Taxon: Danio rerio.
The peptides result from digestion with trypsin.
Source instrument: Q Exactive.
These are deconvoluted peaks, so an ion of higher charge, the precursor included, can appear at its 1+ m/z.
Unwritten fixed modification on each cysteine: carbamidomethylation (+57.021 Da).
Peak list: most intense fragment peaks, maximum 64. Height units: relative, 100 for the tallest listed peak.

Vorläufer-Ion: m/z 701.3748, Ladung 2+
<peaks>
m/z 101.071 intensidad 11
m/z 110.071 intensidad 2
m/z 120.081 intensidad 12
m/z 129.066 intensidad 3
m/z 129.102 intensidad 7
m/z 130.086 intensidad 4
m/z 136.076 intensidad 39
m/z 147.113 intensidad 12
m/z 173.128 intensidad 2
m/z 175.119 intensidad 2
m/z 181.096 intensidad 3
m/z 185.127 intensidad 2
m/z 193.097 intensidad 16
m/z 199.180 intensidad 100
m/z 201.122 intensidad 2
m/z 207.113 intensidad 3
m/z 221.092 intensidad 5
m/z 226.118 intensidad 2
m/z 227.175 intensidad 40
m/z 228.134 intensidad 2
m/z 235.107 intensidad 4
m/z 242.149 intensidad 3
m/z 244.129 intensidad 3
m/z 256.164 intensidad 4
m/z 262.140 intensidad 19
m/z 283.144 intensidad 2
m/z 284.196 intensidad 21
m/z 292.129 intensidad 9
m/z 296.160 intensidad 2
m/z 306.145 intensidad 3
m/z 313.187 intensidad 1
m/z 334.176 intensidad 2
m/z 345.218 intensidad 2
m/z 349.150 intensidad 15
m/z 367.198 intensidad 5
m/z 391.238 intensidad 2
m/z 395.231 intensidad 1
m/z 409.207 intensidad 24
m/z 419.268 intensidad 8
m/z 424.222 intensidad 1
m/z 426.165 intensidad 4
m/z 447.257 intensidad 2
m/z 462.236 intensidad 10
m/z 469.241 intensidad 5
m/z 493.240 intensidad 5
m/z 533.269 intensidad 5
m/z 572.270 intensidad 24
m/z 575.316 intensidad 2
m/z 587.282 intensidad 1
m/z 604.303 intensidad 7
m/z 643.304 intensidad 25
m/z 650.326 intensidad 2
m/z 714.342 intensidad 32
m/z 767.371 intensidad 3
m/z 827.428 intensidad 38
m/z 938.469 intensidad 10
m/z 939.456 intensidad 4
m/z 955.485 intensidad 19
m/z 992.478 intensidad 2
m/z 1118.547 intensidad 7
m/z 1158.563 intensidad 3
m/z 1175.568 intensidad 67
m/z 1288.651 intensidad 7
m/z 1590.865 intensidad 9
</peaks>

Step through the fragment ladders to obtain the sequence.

The neutral mass is 1400.735 Da for the 2+ precursor at m/z 701.3748.

The y series goes from the C-terminus, and its starting value is water plus a proton (19.018):
y1 147.113: +128.095 = K
y2 262.140: +115.027 = D
y3 409.207: +147.067 = F
y4 572.270: +163.063 = Y
y5 643.304: +71.034 = A
y6 714.342: +71.038 = A
y7 827.428: +113.086 = L/I
y8 955.485: +128.057 = Q
y9 1118.547: +163.062 = Y
y10 1175.568: +57.021 = G
y11 1288.651: +113.083 = L/I
How far from the last y ion to MH+? 113.09 = L/I

Series: b; read from: N-terminus; start: a proton (1.007):
b2 227.175: +226.168 = possibly L/I + L/I
b3 284.196: +57.021 = G
b4 447.257: +163.061 = Y
b5 575.316: +128.059 = Q

LLGYQLAAYFDK is the matched peptide, and its calculated mass is 1400.734 Da. Note that the steps do not separate L from I.

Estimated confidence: 99%
Ions assigned:
- imm Q, 101.071
- imm F, 120.081
- y1-H2O, 129.102
- y1-NH3, 130.086
- imm Y, 136.076
- y1, 147.113
- LA internal, 185.127
- GY-CO internal, 193.097
- a2, 199.180
- AY-CO internal, 207.113
- GY internal, 221.092
- b2, 227.175
- AY internal, 235.107
- QL internal, 242.149
- y2-H2O, 244.129
- LAA internal, 256.164
- y2, 262.140
- b3, 284.196
- YQ internal, 292.129
- AAY internal, 306.145
- QLA internal, 313.187
- LGY internal, 334.176
- GYQ internal, 349.150
- y3, 409.207
- YFD internal, 426.165
- b4, 447.257
- LGYQ internal, 462.236
- y8-H2O^2, 469.241
- y4, 572.270
- b5, 575.316
- y5, 643.304
- y6, 714.342
- y7, 827.428
- y8, 955.485
- y9, 1118.547
- y10, 1175.568
- y11, 1288.651